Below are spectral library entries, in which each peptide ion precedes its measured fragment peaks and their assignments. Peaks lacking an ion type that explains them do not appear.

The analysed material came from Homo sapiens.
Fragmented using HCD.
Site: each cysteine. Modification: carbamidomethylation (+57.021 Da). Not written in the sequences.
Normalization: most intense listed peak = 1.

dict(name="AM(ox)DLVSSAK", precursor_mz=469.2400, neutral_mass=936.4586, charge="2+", mz=np.array([129.103,130.087,147.113,155.082,201.124,218.150,219.081,229.119,263.071,270.110,305.185,334.106,376.152,383.191,392.214,437.239,491.284,604.366,719.394]), intensity=np.array([0.26,0.11,0.10,0.37,0.07,0.10,0.31,0.08,0.08,0.16,0.16,0.32,0.06,0.05,0.74,0.08,0.53,0.38,1.00]), ann=["y1-H2O","y1-NH3","y1","b2-CH4SO","y2-NH3","y2","b2","int DL","int M(ox)D","b3-CH4SO","y3","b3","int M(ox)DL","b4-CH4SO","y4","precursor-CH4SO^2+","y5","y6","y7"])
Assignment confidence: good

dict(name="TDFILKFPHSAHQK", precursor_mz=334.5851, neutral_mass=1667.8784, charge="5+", mz=np.array([101.072,110.072,120.082,129.103,130.087,147.114,199.073,199.182,217.080,227.177,235.108,242.188,257.162,258.143,263.104,275.173,276.173,285.655,296.138,345.179,354.185,364.151,376.188,389.258,393.706,398.227,402.712,435.922,436.257,467.240,476.246,530.250,540.296,570.304,596.837,707.361,804.416,951.484]), intensity=np.array([0.05,0.25,1.00,0.67,0.06,0.07,0.06,0.17,0.04,0.04,0.60,0.07,0.07,0.07,0.13,0.05,0.04,0.04,0.04,0.06,0.19,0.03,0.05,0.04,0.05,0.09,0.22,0.05,0.06,0.04,0.13,0.04,0.14,0.15,0.11,0.08,0.20,0.05]), ann=["immonium Q","immonium H","immonium F","y1-H2O","y1-NH3","y1","b2-H2O","int IL-CO","b2","int IL","int DF-CO","int LK","y2-H2O","y2-NH3","int DF","y2","int KF","y5^2+","int HSA","y6-H2O^2+","y6^2+","b3","int DFI","int LKF","y7-H2O^2+","y10^3+","y7^2+","y11^3+","y11^3+ 13C","y8-H2O^2+","y8^2+","int PHSAH","y9^2+","y5","y10^2+","y6","y7","y8"])
Assignment confidence: firm

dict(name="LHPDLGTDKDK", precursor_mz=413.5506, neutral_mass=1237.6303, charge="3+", mz=np.array([110.072,129.102,130.086,147.113,185.092,213.087,223.155,244.130,245.114,251.150,262.140,326.170,350.146,359.155,372.227,375.856,388.710,390.235,402.198,446.225,460.204,463.231,485.746,494.751,505.262,554.275,588.302,599.266,606.310,633.337,645.321,663.331,758.405,776.415,873.431,891.442]), intensity=np.array([0.46,0.22,0.09,0.09,0.22,0.53,0.32,0.10,0.02,1.00,0.16,0.08,0.03,0.04,0.04,0.07,0.05,0.17,0.03,0.02,0.03,0.12,0.10,0.31,0.13,0.02,0.02,0.03,0.13,0.04,0.11,0.35,0.09,0.27,0.09,0.27]), ann=["immonium H","y1-H2O","y1-NH3","y1","int PD-CO","int PD","a2","y2-H2O","y2-NH3","b2","y2","int PDL","int HPD","int DKD","y3-H2O","y10^3+","y7^2+","y3","int GTDK","y8^2+","int TDKD","b4","y9-H2O^2+","y9^2+","y4","y10-H2O^2+","y5-H2O","int PDLGTD","y5","b6","y6-H2O","y6","y7-H2O","y7","y8-H2O","y8"])
Assignment confidence: firm

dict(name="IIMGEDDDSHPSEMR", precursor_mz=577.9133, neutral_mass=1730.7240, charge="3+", mz=np.array([110.071,175.119,187.071,189.069,199.180,225.098,227.175,302.097,306.159,318.113,378.675,417.124,422.192,433.134,435.201,479.707,522.233,537.220,594.732,601.278,602.261,619.285,650.248,659.252,678.761,687.763,744.278,753.282,809.826,843.376,958.397,1073.421,1188.457,1374.518]), intensity=np.array([0.07,0.09,0.05,0.06,0.72,0.05,0.26,0.04,0.26,0.04,0.04,0.02,0.04,0.03,0.02,0.04,0.05,0.07,0.11,0.03,0.03,1.00,0.03,0.07,0.05,0.37,0.06,0.41,0.05,0.15,0.08,0.05,0.06,0.06]), ann=["immonium H","y1","int GE","int MG","a2","int SH","b2","int GED","y2","int MGE","y6^2+","int GEDD","y7^2+","int MGED","y3","y8^2+","y4","y9^2+","y10^2+","y5-H2O","y5-NH3","y5","y11-H2O^2+","y11^2+","y12-H2O^2+","y12^2+","y13-H2O^2+","y13^2+","y14^2+","y7","y8","y9","y10","y12"])
Assignment confidence: firm

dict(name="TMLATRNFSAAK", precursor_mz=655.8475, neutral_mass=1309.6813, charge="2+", mz=np.array([120.081,129.102,130.086,147.113,200.139,201.123,205.100,218.150,233.096,289.187,346.179,376.221,483.260,502.752,511.759,538.276,539.803,605.325,646.844,647.343,674.362,788.409,793.427,877.459,894.477,907.479,935.481,947.511,948.495,965.518,1061.577,1065.552,1078.602,1093.548,1136.588,1164.583]), intensity=np.array([0.10,0.83,0.54,0.92,0.23,0.05,0.99,0.78,1.00,0.30,0.27,0.20,0.11,0.16,0.05,0.04,0.43,0.29,0.30,0.35,0.10,0.13,0.09,0.10,0.34,0.11,0.23,0.05,0.15,0.72,0.20,0.35,0.72,0.81,0.44,0.89]), ann=["immonium F","y1-H2O","y1-NH3","y1","y2-H2O","y2-NH3","a2","y2","b2","y3","b3","y4","y9^2+","b9-H2O^2+","b9^2+","b10-H2O^2+","y10^2+","y11^2+","precursor-H2O^2+","precursor-H2O^2+ 13C","b6","b7","y7","y8-NH3","y8","a8","b8","y9-H2O","y9-NH3","y9","y10-NH3","a10","y10","b10","a11","b11"])
Assignment confidence: firm

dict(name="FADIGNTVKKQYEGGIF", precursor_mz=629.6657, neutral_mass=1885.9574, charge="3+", mz=np.array([120.082,136.077,191.119,201.125,219.114,229.121,255.111,273.122,286.143,334.142,372.191,535.294,584.833,635.349,692.368,712.372,712.869,720.883,776.402,777.425,825.944,826.430,834.939,870.459,923.475,924.454,941.482,1069.576,1168.650,1269.701]), intensity=np.array([1.00,0.02,0.41,0.10,0.21,0.03,0.03,0.05,0.02,0.22,0.02,0.04,0.02,0.02,0.03,0.03,0.04,0.25,0.04,0.21,0.02,0.07,0.40,0.21,0.02,0.06,0.10,0.14,0.06,0.02]), ann=["immonium F","immonium Y","a2","int TV","b2","int DI","int GNT-H2O","int GNT","int DIG","b3","int GNTV","y9^2+","y10^2+","y11^2+","y12^2+","y13-NH3^2+","y13-NH3^2+ 13C","y13^2+","b14^2+","y14^2+","y15-H2O^2+","y15-NH3^2+","y15^2+","y16^2+","y8-H2O","y8-NH3","y8","y9","y10","y11"])
Assignment confidence: firm